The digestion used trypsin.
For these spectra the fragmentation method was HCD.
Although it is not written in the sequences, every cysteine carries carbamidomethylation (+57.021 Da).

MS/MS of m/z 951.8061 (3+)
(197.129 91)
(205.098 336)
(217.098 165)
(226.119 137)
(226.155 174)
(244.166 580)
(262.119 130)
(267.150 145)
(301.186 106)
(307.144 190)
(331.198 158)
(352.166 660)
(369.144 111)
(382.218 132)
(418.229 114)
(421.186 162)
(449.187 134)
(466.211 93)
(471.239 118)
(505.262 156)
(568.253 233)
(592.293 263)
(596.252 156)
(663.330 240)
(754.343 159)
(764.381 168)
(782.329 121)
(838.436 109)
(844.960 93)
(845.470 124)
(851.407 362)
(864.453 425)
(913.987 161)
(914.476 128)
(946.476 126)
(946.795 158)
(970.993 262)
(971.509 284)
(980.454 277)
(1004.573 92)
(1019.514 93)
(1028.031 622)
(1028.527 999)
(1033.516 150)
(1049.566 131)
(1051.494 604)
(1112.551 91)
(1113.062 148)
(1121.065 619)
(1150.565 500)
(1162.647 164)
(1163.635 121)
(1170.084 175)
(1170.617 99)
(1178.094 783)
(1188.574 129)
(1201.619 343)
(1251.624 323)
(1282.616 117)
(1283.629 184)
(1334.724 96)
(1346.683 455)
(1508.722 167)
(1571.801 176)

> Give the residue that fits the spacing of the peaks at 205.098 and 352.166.
The peaks are 147.068 apart, matching phenylalanine (F) with residue mass 147.068.

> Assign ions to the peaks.
int(PV) 197.129
b_2 205.098
int(PQ) 226.119
y_2-H2O 226.155
y_2 244.166
int(FN) 262.119
y_3 331.198
b_3 352.166
int(RPQ) 382.218
y_4 418.229
int(GFFN) 466.211
y_5 505.262
y_6 592.293
b_5-NH3 596.252
y_7 663.330
y_8 764.381
b_6-NH3 782.329
y_9 851.407
y_17(2+) 864.453
y_18(2+) 913.987
y_10 980.454
y_20-NH3(2+) 1019.514
y_20(2+) 1028.031
y_20(2+) M+1 1028.527
y_11 1051.494
y_21-NH3(2+) 1112.551
y_21(2+) 1121.065
y_12 1150.565
y_22(2+) 1178.094
y_23(2+) 1251.624
b_10 1282.616
b_10 M+1 1283.629
y_14 1346.683
y_16 1571.801

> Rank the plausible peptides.
FGFFNWNNVRPQPVVAESTASSSSPK (99%)